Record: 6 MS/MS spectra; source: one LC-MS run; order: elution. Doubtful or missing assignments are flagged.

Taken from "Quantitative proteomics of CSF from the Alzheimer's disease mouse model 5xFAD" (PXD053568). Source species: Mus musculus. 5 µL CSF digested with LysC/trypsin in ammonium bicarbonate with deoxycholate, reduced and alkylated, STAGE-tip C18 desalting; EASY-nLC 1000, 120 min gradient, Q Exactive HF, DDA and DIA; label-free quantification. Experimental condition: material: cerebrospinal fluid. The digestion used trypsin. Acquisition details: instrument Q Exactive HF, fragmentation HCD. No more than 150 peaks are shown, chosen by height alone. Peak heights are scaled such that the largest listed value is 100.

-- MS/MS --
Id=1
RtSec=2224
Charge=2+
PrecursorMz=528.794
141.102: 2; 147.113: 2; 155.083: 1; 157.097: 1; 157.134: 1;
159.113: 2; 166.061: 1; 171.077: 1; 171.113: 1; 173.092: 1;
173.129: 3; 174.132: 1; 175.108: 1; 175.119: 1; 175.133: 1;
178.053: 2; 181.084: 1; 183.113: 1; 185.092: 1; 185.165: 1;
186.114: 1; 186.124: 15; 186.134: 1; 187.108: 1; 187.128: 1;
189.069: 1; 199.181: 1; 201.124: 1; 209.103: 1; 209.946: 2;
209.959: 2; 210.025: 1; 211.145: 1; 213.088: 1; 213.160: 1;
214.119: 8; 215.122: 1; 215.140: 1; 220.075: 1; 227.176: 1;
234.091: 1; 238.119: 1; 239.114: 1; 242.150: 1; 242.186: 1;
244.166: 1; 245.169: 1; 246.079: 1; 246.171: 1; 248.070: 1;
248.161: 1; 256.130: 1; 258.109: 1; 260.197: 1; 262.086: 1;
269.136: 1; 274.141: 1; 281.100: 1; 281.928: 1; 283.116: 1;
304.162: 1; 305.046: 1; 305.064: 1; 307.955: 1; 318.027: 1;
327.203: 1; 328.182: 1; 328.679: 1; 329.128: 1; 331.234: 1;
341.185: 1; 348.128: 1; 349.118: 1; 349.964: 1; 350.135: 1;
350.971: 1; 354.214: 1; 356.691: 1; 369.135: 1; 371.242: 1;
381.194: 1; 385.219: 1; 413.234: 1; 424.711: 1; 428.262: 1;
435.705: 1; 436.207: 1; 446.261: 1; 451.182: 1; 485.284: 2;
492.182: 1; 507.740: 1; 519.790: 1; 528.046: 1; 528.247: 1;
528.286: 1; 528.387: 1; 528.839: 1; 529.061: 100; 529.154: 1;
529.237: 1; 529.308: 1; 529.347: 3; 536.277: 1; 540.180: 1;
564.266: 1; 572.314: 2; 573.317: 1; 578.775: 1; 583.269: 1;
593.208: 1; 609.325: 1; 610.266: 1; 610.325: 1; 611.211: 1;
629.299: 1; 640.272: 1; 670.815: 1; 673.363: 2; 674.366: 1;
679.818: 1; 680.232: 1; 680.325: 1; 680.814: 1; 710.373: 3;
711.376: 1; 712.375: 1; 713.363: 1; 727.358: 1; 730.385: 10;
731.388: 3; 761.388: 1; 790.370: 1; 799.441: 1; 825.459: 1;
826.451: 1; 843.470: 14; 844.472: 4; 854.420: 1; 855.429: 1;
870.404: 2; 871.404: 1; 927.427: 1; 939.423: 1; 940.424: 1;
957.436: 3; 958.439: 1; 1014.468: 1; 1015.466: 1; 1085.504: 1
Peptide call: [+57.0215]-GVIGTSGGPVR, 65%; none of these, 35%
Peaks accounted for:
int GP: 155.083
int IG: 171.113
y1: 175.119
int VI-CO: 185.165
a2: 186.124
a2 isotope: 187.128
int VI: 213.160
b2: 214.119
b2 isotope: 215.122
b3: 327.203
y7-H2O++: 328.182
y3-NH3: 354.214
y8-H2O++: 356.691
y3: 371.242
y9-H2O++: 413.234
y4: 428.262
y5: 485.284
precursor-H2O++: 519.790
y7: 673.363
y7 isotope: 674.366
y8-H2O: 712.375
y8-NH3: 713.363
y8: 730.385
y8 isotope: 731.388
y9-H2O: 825.459
y9-NH3: 826.451
y9: 843.470
y9 isotope: 844.472

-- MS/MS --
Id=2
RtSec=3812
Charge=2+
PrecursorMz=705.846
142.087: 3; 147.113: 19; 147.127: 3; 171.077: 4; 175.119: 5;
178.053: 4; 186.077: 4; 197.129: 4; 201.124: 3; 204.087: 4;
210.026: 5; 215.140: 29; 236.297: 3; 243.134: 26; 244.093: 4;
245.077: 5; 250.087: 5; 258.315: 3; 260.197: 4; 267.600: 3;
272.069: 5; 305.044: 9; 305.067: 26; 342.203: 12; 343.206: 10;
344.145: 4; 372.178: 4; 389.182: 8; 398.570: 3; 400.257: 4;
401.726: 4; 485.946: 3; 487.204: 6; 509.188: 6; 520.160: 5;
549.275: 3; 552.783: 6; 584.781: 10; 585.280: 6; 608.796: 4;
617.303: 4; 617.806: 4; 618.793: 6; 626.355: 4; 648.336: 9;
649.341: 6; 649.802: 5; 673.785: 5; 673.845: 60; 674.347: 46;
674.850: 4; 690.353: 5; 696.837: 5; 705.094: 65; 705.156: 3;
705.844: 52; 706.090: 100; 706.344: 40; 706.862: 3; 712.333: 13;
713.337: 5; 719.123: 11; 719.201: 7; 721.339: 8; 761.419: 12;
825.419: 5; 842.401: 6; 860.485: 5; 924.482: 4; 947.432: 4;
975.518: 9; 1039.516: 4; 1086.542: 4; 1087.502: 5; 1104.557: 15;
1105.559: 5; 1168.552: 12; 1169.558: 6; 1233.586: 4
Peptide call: LEEDVLPEM[+15.9949]GIK plus a sodium ion in place of a proton (+21.982 Da), site not determined, 85%; none of these, 15%
Protein match: Serine protease inhibitor A3K (Serpina3k, P07759)
Location: 323-334
Peaks accounted for:
y1: 147.113
a2: 215.140
b2: 243.134
y2: 260.197
int EDV: 344.145
b3: 372.178
y4-CH4SO: 400.257
b4: 487.204
y10-CH4SO++: 552.783
y10++: 584.781
y10++ isotope: 585.280
y6-CH4SO: 648.336
y6-CH4SO isotope: 649.341
precursor-CH4SO++: 673.845
precursor-CH4SO++ isotope: 674.347
precursor-CH4SO++ 2nd isotope: 674.850
precursor-H2O++: 696.837
precursor++: 705.844
precursor++ isotope: 706.344
y6: 712.333
y6 isotope: 713.337
y7-CH4SO: 761.419
y7: 825.419
y8-CH4SO: 860.485
y8: 924.482
b8: 947.432
y9-CH4SO: 975.518
y9: 1039.516
y10-CH4SO: 1104.557
y10-CH4SO isotope: 1105.559
y10: 1168.552
y10 isotope: 1169.558

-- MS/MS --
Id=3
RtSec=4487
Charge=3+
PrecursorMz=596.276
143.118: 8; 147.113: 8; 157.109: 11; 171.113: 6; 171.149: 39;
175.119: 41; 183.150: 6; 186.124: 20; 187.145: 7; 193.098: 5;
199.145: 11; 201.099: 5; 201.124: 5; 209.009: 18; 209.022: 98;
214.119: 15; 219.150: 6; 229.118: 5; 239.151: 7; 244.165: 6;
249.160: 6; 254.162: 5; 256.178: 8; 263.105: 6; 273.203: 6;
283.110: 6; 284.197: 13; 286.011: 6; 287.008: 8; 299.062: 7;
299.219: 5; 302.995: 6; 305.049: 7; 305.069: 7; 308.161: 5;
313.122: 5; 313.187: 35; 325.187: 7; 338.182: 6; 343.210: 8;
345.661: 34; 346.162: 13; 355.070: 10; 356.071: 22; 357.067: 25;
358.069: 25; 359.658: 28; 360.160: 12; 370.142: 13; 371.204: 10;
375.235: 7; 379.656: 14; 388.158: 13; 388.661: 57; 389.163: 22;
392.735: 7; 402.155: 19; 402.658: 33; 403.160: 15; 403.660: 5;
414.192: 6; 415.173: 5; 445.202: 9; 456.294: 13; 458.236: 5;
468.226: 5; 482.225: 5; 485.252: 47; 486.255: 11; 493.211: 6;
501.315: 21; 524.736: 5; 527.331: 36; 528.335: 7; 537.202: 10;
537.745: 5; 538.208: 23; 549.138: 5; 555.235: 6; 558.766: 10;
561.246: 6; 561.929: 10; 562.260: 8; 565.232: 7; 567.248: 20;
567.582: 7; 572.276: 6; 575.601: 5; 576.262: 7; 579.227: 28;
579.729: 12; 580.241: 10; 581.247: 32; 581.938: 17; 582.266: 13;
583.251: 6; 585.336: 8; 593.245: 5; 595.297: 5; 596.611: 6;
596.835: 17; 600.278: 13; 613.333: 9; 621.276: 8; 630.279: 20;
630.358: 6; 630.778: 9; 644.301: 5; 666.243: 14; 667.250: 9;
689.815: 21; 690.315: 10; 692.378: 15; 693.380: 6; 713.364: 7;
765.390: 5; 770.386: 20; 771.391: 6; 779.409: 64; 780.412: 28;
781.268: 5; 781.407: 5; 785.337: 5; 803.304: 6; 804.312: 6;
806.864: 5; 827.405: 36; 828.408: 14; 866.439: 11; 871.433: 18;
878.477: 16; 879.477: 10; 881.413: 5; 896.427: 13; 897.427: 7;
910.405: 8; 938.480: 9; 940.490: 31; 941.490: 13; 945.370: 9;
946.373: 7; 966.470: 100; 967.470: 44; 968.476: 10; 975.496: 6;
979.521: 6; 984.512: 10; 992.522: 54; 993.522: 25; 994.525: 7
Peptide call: VRDIEHLTGLDFYR, carrying an iron(III) ion in place of three protons (+52.911 Da) at an undetermined site, 40%; none of these, 60%
Peaks accounted for:
y1-H2O: 157.109
y1: 175.119
b2-NH3: 239.151
b2: 256.178
y2: 338.182
b6++: 402.155
y3-NH3: 468.226
y3: 485.252
y3 isotope: 486.255
b4: 537.202
y4-H2O: 582.266
y4-NH3: 583.251
y4: 600.278
b5: 666.243
b5 isotope: 667.250
y5: 713.364
y6: 770.386
y6 isotope: 771.391
b6: 803.304
b6 isotope: 804.312
y7: 871.433
y8: 984.512

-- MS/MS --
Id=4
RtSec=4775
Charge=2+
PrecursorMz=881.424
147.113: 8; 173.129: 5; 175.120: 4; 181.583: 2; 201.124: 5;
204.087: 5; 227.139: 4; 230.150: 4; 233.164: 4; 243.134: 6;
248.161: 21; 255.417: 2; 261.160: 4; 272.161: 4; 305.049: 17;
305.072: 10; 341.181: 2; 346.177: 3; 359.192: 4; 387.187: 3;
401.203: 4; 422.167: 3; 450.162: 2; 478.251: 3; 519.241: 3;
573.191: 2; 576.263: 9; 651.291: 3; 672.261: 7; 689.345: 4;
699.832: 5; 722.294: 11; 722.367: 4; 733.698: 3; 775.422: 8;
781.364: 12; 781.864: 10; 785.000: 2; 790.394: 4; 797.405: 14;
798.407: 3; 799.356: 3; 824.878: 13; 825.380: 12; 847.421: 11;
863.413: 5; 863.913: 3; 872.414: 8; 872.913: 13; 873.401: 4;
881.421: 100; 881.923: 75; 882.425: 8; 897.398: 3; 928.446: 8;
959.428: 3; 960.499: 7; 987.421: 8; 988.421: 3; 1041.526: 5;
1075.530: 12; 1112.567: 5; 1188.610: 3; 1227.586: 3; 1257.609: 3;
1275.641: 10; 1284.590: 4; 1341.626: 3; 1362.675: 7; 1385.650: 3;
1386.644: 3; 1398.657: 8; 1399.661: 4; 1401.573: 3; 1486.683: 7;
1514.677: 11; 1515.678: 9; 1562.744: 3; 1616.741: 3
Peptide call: not identified

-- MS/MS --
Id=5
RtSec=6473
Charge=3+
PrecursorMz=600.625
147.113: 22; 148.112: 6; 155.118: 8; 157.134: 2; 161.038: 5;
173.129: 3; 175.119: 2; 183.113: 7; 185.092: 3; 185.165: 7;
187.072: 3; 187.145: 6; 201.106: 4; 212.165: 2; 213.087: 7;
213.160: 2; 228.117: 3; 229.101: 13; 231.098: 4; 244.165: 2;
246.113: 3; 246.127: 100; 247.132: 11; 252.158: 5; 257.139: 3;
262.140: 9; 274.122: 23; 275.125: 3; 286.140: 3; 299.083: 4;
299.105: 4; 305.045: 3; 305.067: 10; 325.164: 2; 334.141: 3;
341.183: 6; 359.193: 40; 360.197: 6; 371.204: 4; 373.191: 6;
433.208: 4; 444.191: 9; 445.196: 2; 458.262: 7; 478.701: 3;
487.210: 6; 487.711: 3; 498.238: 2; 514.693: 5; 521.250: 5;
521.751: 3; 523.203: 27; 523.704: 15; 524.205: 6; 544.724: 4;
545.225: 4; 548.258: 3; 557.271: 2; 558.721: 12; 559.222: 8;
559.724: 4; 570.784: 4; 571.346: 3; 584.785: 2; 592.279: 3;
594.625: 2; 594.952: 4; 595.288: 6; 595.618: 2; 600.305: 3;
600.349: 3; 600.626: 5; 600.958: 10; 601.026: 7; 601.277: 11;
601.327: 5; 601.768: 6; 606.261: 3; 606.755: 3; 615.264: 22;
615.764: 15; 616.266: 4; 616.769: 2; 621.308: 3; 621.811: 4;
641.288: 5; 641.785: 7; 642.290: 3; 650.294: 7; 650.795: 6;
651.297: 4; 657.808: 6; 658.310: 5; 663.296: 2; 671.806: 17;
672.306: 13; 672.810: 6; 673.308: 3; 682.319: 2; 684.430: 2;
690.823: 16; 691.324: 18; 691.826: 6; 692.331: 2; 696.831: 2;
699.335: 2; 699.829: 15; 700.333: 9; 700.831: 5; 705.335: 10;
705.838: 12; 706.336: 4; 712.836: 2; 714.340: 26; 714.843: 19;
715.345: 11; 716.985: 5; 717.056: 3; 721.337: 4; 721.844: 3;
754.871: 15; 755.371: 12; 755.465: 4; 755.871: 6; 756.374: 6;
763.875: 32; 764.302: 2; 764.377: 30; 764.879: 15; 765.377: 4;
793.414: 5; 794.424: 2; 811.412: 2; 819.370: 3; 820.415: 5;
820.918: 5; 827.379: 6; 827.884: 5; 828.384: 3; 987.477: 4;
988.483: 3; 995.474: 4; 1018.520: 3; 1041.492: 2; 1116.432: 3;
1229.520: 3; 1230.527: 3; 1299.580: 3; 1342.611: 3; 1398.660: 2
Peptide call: C[+57.0215]LVGEFVSDALLVPDK + a calcium ion in place of two protons (+37.947 Da) (site open), 90%
Protein match: Amyloid-beta precursor protein (App, P12023)
Location: 117-132
Peaks accounted for:
y1: 147.113
int PD-CO: 185.092
int LV-CO: 185.165
int GE: 187.072
int PD: 213.087
int LV: 213.160
a2: 246.127
a2 isotope: 247.132
y2: 262.140
b2: 274.122
b2 isotope: 275.125
int VGE: 286.140
int GEF: 334.141
y3-H2O: 341.183
y3: 359.193
y3 isotope: 360.197
b3: 373.191
int VGEF: 433.208
y4: 458.262
y9++: 498.238
y5: 571.346
precursor-H2O+++: 594.625
precursor-NH3+++: 594.952
precursor-NH3+++ isotope: 595.288
precursor-NH3+++ 2nd isotope: 595.618
precursor+++: 600.626
precursor+++ isotope: 600.958
y11++: 621.308
y11++ isotope: 621.811
y6: 684.430
y13-H2O++: 705.335
y13-H2O++ isotope: 705.838
y13-H2O++ 2nd isotope: 706.336
y13++: 714.340
y13++ isotope: 714.843
y13++ 2nd isotope: 715.345
y14-H2O++: 754.871
y14-H2O++ isotope: 755.371
y7: 755.465
y14-H2O++ 2nd isotope: 755.871
y14-H2O++ 3rd isotope: 756.374
y14++: 763.875
y14++ isotope: 764.377
y14++ 2nd isotope: 764.879
y14++ 3rd isotope: 765.377
y15-H2O++: 811.412
y15++: 820.415
y15++ isotope: 820.918
y9: 995.474
b10: 1116.432
b11: 1229.520
b11 isotope: 1230.527
b12: 1342.611

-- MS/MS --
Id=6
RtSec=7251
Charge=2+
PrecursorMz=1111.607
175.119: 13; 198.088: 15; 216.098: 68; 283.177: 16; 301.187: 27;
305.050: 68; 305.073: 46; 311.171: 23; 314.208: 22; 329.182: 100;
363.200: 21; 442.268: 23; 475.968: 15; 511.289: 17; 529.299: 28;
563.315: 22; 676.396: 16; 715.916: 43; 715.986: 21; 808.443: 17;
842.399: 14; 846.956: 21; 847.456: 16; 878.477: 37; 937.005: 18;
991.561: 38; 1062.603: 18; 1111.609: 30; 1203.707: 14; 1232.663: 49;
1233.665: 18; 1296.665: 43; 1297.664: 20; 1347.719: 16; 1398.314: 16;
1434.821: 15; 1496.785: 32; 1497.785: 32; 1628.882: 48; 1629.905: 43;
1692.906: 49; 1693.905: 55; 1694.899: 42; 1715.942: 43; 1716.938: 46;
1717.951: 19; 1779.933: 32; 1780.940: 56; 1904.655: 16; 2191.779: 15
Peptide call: NTLISPVSISM[+15.9949]ALAMLSLSTR with an M+1 precursor, 99%
Mods: oxidation on M11
Protein match: Corticosteroid-binding globulin (Serpina6, Q06770)
Location: 57-77
Peaks accounted for:
y1: 175.119
b2-H2O: 198.088
b2: 216.098
a3: 301.187
b3-H2O: 311.171
int LIS: 314.208
b3: 329.182
y3: 363.200
b4: 442.268
b5-H2O: 511.289
b5: 529.299
y5: 563.315
y6: 676.396
y16++: 846.956
y16++ isotope: 847.456
y8: 878.477
y9: 991.561
y10: 1062.603
y12-CH4SO: 1232.663
y12-CH4SO isotope: 1233.665
y12: 1296.665
y12 isotope: 1297.664
y14: 1496.785
y14 isotope: 1497.785
y16: 1692.906
y16 isotope: 1693.905
y16 2nd isotope: 1694.899
y17-CH4SO: 1715.942
y17-CH4SO isotope: 1716.938
y17-CH4SO 2nd isotope: 1717.951
y17: 1779.933
y17 isotope: 1780.940